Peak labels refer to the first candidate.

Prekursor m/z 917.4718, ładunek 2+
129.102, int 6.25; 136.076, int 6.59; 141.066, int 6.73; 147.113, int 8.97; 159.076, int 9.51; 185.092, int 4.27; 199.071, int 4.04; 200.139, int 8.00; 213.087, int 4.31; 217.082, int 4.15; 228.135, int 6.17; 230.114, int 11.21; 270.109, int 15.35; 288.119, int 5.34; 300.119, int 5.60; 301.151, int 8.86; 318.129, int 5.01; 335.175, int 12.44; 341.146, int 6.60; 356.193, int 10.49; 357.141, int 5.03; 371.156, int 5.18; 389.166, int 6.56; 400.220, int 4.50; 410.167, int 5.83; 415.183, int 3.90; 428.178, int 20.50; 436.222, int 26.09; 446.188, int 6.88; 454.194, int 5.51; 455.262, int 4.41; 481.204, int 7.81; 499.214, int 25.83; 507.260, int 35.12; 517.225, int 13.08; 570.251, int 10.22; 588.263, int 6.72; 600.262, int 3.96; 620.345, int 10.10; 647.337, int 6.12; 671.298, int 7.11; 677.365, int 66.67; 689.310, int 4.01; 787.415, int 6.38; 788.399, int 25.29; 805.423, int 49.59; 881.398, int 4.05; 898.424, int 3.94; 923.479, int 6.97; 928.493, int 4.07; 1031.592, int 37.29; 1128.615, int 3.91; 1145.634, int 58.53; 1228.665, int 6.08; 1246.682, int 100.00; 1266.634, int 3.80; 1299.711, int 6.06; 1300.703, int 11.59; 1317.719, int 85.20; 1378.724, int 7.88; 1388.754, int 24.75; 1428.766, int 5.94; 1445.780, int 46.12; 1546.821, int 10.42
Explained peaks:
147.113,y1
335.175,y3
436.222,y4
507.260,y5
620.345,y6
677.365,y7
805.423,y8
1031.592,y10
1145.634,y11
1246.682,y12
1317.719,y13
1388.754,y14
1445.780,y15
1546.821,y16
159.076,b2
288.119,b3
389.166,b4
446.188,b5
517.225,b6
588.263,b7
689.310,b8
129.102,y1-H2O
787.415,y8-H2O
788.399,y8-NH3
1128.615,y11-NH3
1228.665,y12-H2O
1299.711,y13-H2O
1300.703,y13-NH3
141.066,b2-H2O
270.109,b3-H2O
371.156,b4-H2O
428.178,b5-H2O
499.214,b6-H2O
570.251,b7-H2O
671.298,b8-H2O
898.424,b10-H2O
199.071,internal SE-H2O
200.139,internal NI-CO
217.082,internal SE
228.135,internal NI
230.114,internal TGA
300.119,internal SET-H2O
301.151,internal TGAA
318.129,internal SET
400.220,internal ATNI
Candidate: ASETGAATNIIQGLATGMK, 0.99
Mods: none
Molecular formula: C76H132N22O28S
Explained intensity: 89%
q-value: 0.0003
Precursor neutral mass: 1832.929 Da

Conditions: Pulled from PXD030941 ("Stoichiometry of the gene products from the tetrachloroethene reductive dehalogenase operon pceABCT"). Proteins were digested with trypsin. Measured on Orbitrap Exploris 480.